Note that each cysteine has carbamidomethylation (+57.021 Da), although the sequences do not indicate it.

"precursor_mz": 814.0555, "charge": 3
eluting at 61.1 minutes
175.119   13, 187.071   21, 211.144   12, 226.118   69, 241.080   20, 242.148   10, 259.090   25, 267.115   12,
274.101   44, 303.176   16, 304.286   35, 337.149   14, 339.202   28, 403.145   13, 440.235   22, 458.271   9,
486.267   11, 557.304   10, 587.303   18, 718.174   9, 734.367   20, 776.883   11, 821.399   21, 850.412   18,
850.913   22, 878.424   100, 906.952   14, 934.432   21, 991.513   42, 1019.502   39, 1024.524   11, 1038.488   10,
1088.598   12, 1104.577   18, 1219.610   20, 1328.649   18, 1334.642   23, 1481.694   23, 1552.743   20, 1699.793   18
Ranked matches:
- SGEEPQIFAFDDLLGSFFHQR - high, 99%
Modified residues: none
Monoisotopic mass: 2439.1495 Da
Precursor error: -2.0 ppm
Backbone bonds with an ion: 17 of 20
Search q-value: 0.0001
Organism: Toxoplasma gondii
Measured neutral mass: 2439.145 Da
Stretches of unproven order: S1-E3, P5-Q6
Fragment ions: 175.119 y(1) | 303.176 y(2) | 440.235 y(3) | 587.303 y(4) | 734.367 y(5) | 821.399 y(6) | 878.424 y(7) | 991.513 y(8) | 1104.577 y(9) | 1219.610 y(10) | 1334.642 y(11) | 1481.694 y(12) | 1552.743 y(13) | 776.883 y(13)++ | 1699.793 y(14) | 850.412 y(14)++ | 906.952 y(15)++ | 1019.502 y(17)++ | 274.101 b(3) | 403.145 b(4) | 187.071 GE internal | 226.118 PQ internal | 241.080 EE-H2O internal | 242.148 QI internal | 259.090 EE internal | 339.202 PQI internal | 486.267 PQIF internal | 557.304 PQIFA internal | 850.913 y(14)++ 13C

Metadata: Biological source: Toxoplasma gondii GT1. Digest: trypsin. Spectra were acquired on Q Exactive.